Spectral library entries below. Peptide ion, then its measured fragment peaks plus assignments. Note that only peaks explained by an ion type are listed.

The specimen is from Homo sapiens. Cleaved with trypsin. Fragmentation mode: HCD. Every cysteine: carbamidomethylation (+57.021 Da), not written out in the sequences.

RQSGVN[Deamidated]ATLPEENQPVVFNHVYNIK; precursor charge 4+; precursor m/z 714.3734
110.072	136	immonium H
120.082	147	immonium F
129.103	124	y1-H2O
130.087	111	y1-NH3
147.114	158	y1
199.109	275	int. PE-CO
227.104	373	int. PE
356.147	235	int. PEE
399.202	352	b8-H2O++
408.207	119	b8++
429.222	113	b4
470.191	192	int. PEEN
528.293	196	b5
537.308	218	y4
598.251	395	int. PEENQ
636.375	125	y5
642.999	229	y16+++
643.321	775	b6
665.374	288	y11++
773.439	127	y6
787.411	152	a8
797.395	999	b8-H2O
815.405	753	b8
887.476	136	y7
900.496	483	a9
928.491	484	b9
963.997	336	y16++
1034.548	226	y8
1133.620	147	y9
1329.741	457	y11
How sure: firm

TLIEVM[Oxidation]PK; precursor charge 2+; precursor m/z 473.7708
187.145	999	a2
215.140	569	b2
243.135	48	int. IE
244.166	85	y2
327.204	10	y3-CH4SO
328.224	42	b3
342.203	21	int. IEV
366.703	126	y6++
376.155	18	int. EVM[Oxidation]
391.203	48	y3
457.267	18	b4
464.762	10	precursor-H2O++
489.240	42	int. IEVM[Oxidation]
490.271	167	y4
555.315	45	y5-CH4SO
601.301	27	y5-H2O
619.314	368	y5
668.399	143	y6-CH4SO
732.398	935	y6
845.479	31	y7
How sure: firm

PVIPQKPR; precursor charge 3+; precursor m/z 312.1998
136.590	35	y2++
158.093	32	y1-NH3
169.134	412	a2
175.119	324	y1
185.165	260	int. VI-CO
197.129	570	b2
213.160	53	int. VI
226.119	177	int. PQ
254.162	34	y2-H2O
255.146	89	y2-NH3
272.172	999	y2
304.680	39	y5-NH3++
306.524	103	precursor-NH3+++
310.213	364	b3
361.220	34	y6-NH3++
369.735	103	y6++
400.267	326	y3
407.265	92	b4
410.757	55	y7-NH3++
511.301	100	y4-NH3
528.326	192	y4
608.352	56	y5-NH3
625.379	719	y5
How sure: firm

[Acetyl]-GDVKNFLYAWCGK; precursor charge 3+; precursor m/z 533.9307
120.082	594	immonium F
129.104	191	y1-H2O
133.044	57	immonium C(cam)
136.077	999	immonium Y
147.114	57	y1
159.093	200	immonium W
204.136	139	y2
207.114	117	int. YA-CO
235.110	68	int. YA
258.126	75	int. AW
286.141	72	a3
314.137	164	b3
364.168	577	y3
390.219	87	int. KNF
418.157	51	int. AWC
421.189	54	int. YAW
442.235	105	b4
503.301	105	int. KNFL
538.265	132	b5-H2O
550.249	528	y4
556.277	311	b5
621.286	589	y5
675.349	137	a6
686.323	149	b6-NH3
703.346	696	b6
784.350	884	y6
799.406	77	b7-NH3
816.435	111	b7
How sure: firm